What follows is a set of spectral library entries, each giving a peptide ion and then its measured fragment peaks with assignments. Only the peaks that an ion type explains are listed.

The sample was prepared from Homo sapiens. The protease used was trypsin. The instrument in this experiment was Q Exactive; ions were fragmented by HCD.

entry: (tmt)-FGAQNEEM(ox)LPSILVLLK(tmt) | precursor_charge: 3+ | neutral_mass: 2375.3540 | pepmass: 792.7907
#Peak m/z,Relative intensity,Annotation
157.098,6,int PS-CO
167.082,18,int PS-H2O
185.093,18,int PS
185.165,5,int LV-CO
213.160,6,int LV
226.083,4,int NE-H2O
230.171,32,intact tag
244.093,7,int NE
277.086,11,int EM(ox)
280.166,26,int LPS-H2O
298.177,24,int LPS
376.277,100,y1
377.240,7,b1
388.118,10,int EEM(ox)-H2O
406.129,6,int EEM(ox)
411.261,13,int LPSI
434.261,8,b2
489.361,84,y2
505.298,27,b3
510.330,5,int PSILV
520.172,5,int NEEM(ox)
602.445,71,y3
605.362,5,a4
633.357,50,b4
701.514,44,y4
747.401,33,b5
814.599,28,y5
848.448,8,a6
876.444,34,b6
927.683,4,y6
977.492,7,a7
1005.487,49,b7
1014.713,5,y7
1088.524,26,b8-CH4SO
1111.769,26,y8
1152.523,45,b8
1201.609,14,b9-CH4SO
1237.610,7,a9
1265.606,37,b9
$$$$
P(correct): 0.99

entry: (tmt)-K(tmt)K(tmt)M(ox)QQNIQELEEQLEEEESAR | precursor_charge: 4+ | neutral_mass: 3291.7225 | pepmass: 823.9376
#Peak m/z,Relative intensity,Annotation
175.119,28,y1
215.139,16,int EL-CO
230.171,30,intact tag
240.098,18,int QE-H2O
241.082,37,int EE-H2O
243.134,16,int EL
258.109,15,int QE
259.093,19,int EE
333.188,35,y3
371.193,16,int IQE
462.232,32,y4
487.966,53,b6(3+)
525.660,42,b7(3+)
568.346,59,b8(3+)
591.274,40,y5
611.360,93,b9(3+)
649.055,34,b10(3+)
692.070,28,b11(3+)
702.305,13,y6-H2O
720.316,69,y6
731.446,46,b6(2+)
787.988,24,b7(2+)
831.348,21,y7-H2O
849.359,100,y7
852.016,23,b8(2+)
916.538,56,b9(2+)
962.443,82,y8
973.075,22,b10(2+)
1037.601,15,b11(2+)
1073.472,28,y9-NH3
1090.500,30,y9
1102.119,14,b12(2+)
1201.532,16,y10-H2O
1219.540,33,y10
1348.596,22,y11
$$$$
P(correct): 0.99

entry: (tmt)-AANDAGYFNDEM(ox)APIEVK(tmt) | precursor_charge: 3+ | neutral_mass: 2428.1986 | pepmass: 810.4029
#Peak m/z,Relative intensity,Annotation
120.081,42,immonium F
136.076,42,immonium Y
169.097,3,int AP
183.149,46,int PI-CO
211.144,16,int PI
221.092,3,int GY
230.076,11,int ND
230.170,68,intact tag
245.076,6,int DE
259.075,8,int EM(ox)-H2O
262.118,7,int FN
273.212,7,a1
277.085,8,int EM(ox)
301.207,11,b1
340.186,17,int PIE
344.251,3,a2
359.118,3,int NDE
372.244,12,b2
374.101,7,int DEM(ox)-H2O
376.275,94,y1
377.145,10,int FND
392.112,7,int DEM(ox)
407.764,10,y5(2+)
475.344,60,y2
486.287,10,b3
586.377,12,y3-H2O
601.314,72,b4
604.386,75,y3
672.351,40,b5
717.470,22,y4
729.372,94,b6
814.523,100,y5
864.441,38,a7
874.427,3,b7-H2O
885.560,15,y6
892.435,87,b7
968.595,7,y7-CH4SO
1011.509,11,a8
1039.504,24,b8
1153.541,14,b9
1251.554,3,b10-NH3
1268.568,19,b10
1397.605,12,b11
1480.649,6,b12-CH4SO
1544.646,3,b12
$$$$
P(correct): 0.99

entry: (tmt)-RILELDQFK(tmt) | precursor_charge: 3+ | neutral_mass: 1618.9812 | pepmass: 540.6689
#Peak m/z,Relative intensity,Annotation
120.081,12,immonium F
193.639,8,b1(2+)
229.119,2,int LD
230.170,37,intact tag
250.181,3,b2(2+)
306.723,6,b3(2+)
371.245,41,b4(2+)
376.276,63,y1
386.271,6,b1
427.786,6,b5(2+)
482.329,20,b2-NH3
485.300,100,b6(2+)
523.344,45,y2
534.992,9,precursor-NH3(3+)
535.331,10,precursor-NH3(3+) iso1
549.330,15,b7(2+)
595.412,24,b3-NH3
612.440,2,b3
633.389,5,y3-H2O
634.375,27,y3-NH3
651.402,24,y3
713.486,4,a4
724.457,30,b4-NH3
741.481,15,b4
766.429,18,y4
837.545,4,b5-NH3
879.513,5,y5
952.565,10,b6-NH3
969.593,26,b6
1097.658,6,b7
$$$$
P(correct): 0.99

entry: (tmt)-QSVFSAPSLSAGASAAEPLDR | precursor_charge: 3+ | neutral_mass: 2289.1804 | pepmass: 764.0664
#Peak m/z,Relative intensity,Annotation
120.081,12,immonium F
157.097,8,int PS-CO
158.092,5,y1-NH3
159.076,6,int SA
167.081,21,int PS-H2O
175.119,48,y1
185.092,16,int PS
198.087,4,int SAG-H2O
201.123,4,int SL
216.098,8,int SAG
230.113,6,int ASA
230.170,20,intact tag
273.118,5,y2-NH3
280.165,11,int PSL-H2O
287.134,5,int SAGA
298.176,5,int PSL
326.170,7,int PLD
358.228,12,b1
385.208,6,int PSLS
445.260,17,b2
483.255,22,y4-NH3
500.282,70,y4
513.267,5,int PSLSAG
516.333,10,a3
526.317,8,b3-H2O
544.329,44,b3
611.314,4,y5-H2O
629.325,15,y5
663.404,6,a4
691.397,37,b4
700.361,33,y6
750.435,6,a5
760.418,39,b5-H2O
771.399,22,y7
778.428,60,b5
821.471,15,a6
831.456,36,b6-H2O
849.466,100,b6
858.430,41,y8
929.467,16,y9
986.489,51,y10
1015.540,22,b8-H2O
1033.550,17,b8
1057.526,14,y11
1144.557,20,y12
$$$$
P(correct): 0.99

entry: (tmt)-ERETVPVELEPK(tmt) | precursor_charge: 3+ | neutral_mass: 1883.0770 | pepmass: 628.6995
#Peak m/z,Relative intensity,Annotation
169.133,10,int VP-CO
197.128,8,int VP
215.139,6,int EL-CO
230.170,39,intact tag
237.167,11,y2(2+)
243.133,3,int EL
322.682,3,b3(2+)
326.171,9,int PVE
364.200,4,b4-H2O(2+)
373.205,9,b4(2+)
376.275,42,y1
422.739,8,b5(2+)
462.259,4,b6-H2O(2+)
471.266,30,b6(2+)
473.328,100,y2
520.800,17,b7(2+)
584.359,12,y3-H2O
585.321,42,b8(2+)
602.372,10,y3
641.863,7,b9(2+)
706.385,7,b10(2+)
715.455,10,y4
728.375,7,b4-NH3
745.400,4,b4
816.476,14,a5
826.491,4,y5-H2O
827.442,11,b5-NH3
844.479,14,b5
1012.596,8,a7
1040.600,6,b7
1141.639,6,a8
1169.635,13,b8
1383.762,4,a10
1411.766,5,b10
$$$$
P(correct): 0.99